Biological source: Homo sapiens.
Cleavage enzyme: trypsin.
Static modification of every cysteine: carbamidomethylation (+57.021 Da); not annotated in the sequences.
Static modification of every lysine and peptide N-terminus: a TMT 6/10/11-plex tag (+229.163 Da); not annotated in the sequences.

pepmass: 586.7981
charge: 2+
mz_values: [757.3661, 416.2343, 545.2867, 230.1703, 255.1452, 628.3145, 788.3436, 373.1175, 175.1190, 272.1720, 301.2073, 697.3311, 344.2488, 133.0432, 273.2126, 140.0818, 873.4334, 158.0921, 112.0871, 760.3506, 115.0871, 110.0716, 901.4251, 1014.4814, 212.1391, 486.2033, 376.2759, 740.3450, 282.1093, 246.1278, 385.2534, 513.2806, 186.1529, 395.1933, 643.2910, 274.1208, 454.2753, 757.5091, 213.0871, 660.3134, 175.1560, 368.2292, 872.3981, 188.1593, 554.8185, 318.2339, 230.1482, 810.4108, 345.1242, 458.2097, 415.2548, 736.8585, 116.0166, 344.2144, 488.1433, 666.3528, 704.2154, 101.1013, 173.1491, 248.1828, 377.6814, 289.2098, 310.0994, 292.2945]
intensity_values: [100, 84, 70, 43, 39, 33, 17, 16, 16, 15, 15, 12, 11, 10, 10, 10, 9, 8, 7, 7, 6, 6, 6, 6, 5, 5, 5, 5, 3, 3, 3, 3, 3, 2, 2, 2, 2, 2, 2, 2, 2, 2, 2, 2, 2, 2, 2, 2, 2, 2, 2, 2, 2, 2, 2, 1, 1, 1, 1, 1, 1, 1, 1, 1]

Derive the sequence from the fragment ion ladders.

The precursor at m/z 586.7981 with charge 2+ has a neutral mass of 1171.582 Da.

Series: y; read from: C-terminus; start: water plus a proton (19.018):
y1 175.1190: +156.1012 = R
y2 272.1720: +97.0530 = P
y3 385.2534: +113.0814 = L/I
y4 545.2867: +160.0333 = C(+57.02)
y5 660.3134: +115.0267 = D
y6 757.3661: +97.0527 = P
y7 872.3981: +115.0320 = D
Spacing between the final y ion and MH+: 300.19 = A with the terminal +229.16

From a start of one proton (1.007), the b ions read from the N-terminal end:
b1 301.2073: +300.2000 = A with the terminal +229.16
b2 416.2343: +115.0270 = D
b4 628.3145: +212.0802 = perhaps D + P (order unknown)
b5 788.3436: +160.0291 = C(+57.02)
b6 901.4251: +113.0815 = L/I
Step from the final b ion to the whole peptide (MH+ - H2O): 253.15 = perhaps P + R (order unknown)

Match = ADPDCLPR, mass (calc.) = 1171.586 Da. Telling L from I takes more than these masses.

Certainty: very strong, 99%
Ions assigned:
ion	m/z
y1	175.1190
y2	272.1720
y3	385.2534
y4	545.2867
y5	660.3134
y6	757.3661
y7	872.3981
b1	301.2073
b2	416.2343
b4	628.3145
b5	788.3436
b6	901.4251
y1-NH3	158.0921
y2-NH3	255.1452
y3-NH3	368.2292
y5-NH3	643.2910
y6-NH3	740.3450
a1	273.2126
a5	760.3506
a6	873.4334
internal DP	213.0871
internal CL-CO	246.1278
internal CL	274.1208
internal PDC	373.1175
internal PDCL	486.2033
internal DPDC	488.1433
imm. R-NH3	112.0871
imm. C(cam)	133.0432
whole tag	230.1703